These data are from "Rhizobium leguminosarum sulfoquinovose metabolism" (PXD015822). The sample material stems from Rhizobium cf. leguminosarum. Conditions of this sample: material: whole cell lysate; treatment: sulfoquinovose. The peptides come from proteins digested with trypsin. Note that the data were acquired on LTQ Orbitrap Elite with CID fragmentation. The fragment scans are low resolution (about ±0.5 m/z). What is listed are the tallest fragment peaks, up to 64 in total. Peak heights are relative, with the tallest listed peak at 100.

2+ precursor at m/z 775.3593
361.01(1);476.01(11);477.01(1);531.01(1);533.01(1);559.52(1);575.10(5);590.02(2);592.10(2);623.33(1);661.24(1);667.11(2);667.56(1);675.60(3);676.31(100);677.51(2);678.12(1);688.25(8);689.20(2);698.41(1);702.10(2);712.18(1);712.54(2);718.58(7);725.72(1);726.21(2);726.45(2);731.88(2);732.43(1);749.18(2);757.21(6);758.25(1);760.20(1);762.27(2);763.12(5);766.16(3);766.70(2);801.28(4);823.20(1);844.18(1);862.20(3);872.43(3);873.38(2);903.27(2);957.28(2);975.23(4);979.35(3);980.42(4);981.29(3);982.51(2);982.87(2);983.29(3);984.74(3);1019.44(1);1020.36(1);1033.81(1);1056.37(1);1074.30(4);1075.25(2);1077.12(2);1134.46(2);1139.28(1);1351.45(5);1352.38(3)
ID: GADGDDFALIVN[+0.9840]GER
Conf.: low
Runners-up: GADGDDFALLVN[+0.9840]GER [low]
I/L variants: identical fragment masses.
Peaks accounted for under the best match:
m/z 476.01: y4
m/z 477.01: y4 M+1
m/z 575.10: y5
m/z 688.25: y6
m/z 689.20: y6 M+1
m/z 749.18: b8
m/z 766.16: prec-H2O^2
m/z 801.28: y7
m/z 862.20: b9
m/z 872.43: y8
m/z 873.38: y8 M+1
m/z 975.23: b10
m/z 1074.30: b11
m/z 1075.25: b11 M+1